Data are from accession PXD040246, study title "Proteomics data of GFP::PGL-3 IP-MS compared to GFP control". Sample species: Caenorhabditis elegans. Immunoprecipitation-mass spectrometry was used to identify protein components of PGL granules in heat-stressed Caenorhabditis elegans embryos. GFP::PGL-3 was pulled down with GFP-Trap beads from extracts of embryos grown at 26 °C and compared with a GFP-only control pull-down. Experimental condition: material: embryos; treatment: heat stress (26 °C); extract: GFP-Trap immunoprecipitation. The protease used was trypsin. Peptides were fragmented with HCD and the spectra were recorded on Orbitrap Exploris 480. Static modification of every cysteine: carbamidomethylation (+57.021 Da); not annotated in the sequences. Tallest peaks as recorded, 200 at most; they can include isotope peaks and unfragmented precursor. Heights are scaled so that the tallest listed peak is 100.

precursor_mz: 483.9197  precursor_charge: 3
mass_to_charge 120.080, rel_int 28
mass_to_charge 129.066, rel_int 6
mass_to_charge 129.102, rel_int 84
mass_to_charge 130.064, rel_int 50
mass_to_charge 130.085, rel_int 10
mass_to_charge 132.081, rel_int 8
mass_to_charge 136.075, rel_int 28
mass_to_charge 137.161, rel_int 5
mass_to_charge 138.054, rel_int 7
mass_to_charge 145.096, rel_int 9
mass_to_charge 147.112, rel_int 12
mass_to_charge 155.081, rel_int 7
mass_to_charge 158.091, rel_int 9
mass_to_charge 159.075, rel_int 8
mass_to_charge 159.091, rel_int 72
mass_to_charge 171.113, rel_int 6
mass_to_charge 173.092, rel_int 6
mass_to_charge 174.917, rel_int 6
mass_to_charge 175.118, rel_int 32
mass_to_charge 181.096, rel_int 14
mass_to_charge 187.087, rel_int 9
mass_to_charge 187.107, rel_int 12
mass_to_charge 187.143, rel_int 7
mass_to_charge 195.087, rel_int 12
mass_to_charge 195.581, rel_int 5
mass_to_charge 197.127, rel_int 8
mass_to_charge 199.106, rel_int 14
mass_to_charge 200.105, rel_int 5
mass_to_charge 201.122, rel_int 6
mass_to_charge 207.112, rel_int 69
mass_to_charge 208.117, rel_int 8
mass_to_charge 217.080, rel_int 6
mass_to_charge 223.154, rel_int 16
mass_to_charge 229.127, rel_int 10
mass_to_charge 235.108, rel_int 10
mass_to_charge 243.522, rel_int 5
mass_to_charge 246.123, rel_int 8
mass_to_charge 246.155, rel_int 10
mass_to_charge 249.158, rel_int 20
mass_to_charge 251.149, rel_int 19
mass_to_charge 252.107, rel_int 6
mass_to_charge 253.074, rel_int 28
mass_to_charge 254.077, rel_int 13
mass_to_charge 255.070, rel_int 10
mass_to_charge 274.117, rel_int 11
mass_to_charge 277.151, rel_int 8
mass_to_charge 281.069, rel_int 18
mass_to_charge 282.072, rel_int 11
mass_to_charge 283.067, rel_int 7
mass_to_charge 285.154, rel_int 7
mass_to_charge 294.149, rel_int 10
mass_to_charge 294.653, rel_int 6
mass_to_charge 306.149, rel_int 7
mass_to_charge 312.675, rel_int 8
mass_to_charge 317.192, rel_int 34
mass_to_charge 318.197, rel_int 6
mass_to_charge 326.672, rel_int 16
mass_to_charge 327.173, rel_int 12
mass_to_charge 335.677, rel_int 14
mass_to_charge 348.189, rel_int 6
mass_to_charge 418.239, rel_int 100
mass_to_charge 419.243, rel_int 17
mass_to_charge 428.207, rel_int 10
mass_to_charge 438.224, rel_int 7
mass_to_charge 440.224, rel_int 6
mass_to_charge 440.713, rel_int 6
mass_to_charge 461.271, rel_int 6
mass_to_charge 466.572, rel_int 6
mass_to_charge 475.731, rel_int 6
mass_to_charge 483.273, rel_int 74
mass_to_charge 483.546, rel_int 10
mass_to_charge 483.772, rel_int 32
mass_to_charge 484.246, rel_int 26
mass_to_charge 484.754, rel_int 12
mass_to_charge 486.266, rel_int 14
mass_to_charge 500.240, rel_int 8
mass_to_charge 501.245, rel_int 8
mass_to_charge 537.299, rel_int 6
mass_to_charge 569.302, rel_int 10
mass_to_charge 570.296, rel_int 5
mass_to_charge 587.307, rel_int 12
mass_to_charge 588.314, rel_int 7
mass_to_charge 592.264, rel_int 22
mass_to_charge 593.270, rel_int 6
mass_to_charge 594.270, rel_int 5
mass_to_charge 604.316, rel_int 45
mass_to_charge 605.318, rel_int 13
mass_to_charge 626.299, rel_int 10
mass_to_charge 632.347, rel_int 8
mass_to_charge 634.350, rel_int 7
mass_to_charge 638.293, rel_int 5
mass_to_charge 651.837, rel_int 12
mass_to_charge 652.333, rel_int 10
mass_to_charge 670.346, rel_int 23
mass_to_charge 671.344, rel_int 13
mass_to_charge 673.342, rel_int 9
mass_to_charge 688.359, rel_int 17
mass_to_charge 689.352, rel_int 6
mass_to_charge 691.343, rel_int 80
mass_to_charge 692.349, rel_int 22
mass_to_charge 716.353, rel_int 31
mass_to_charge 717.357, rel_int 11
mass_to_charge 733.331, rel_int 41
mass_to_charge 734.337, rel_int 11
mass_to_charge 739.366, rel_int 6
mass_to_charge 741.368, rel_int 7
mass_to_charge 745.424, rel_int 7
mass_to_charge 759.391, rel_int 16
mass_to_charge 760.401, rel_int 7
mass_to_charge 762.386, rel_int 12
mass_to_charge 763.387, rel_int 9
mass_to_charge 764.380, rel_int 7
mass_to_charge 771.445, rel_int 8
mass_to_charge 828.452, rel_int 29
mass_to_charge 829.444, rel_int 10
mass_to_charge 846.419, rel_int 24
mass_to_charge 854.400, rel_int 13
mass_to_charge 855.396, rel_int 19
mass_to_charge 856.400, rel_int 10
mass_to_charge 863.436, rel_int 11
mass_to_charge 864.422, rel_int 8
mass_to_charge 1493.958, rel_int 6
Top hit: KSAQATTASWTAAR
Probability: 99%
Error: +0.1 ppm; Intensity explained: 36%; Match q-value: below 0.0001
Assignments: y4 418.239, y6 691.343, Imm-W 159.091, y5 604.316, y3 317.192, y1 175.118, b9 846.419, b7-H2O 670.346, y6 iso1 692.349, y4 iso1 419.243, b7 688.359, b8 759.391, b2-NH3 199.106, b7-H2O^2 335.677, b5 486.266, b7-H2O iso1 671.344, y5 iso1 605.318, b6 587.307, y7 762.386, y8 863.436, b6-H2O 569.302, y5-NH3^2 294.149, y2-NH3 229.127, y2 246.155, y6-H2O 673.342, y7 iso1 763.387, y1-NH3 158.091, b8 iso1 760.401, b6 iso1 588.314, b6-H2O^2 285.154, y3 iso1 318.197, y5-NH3^2 iso1 294.653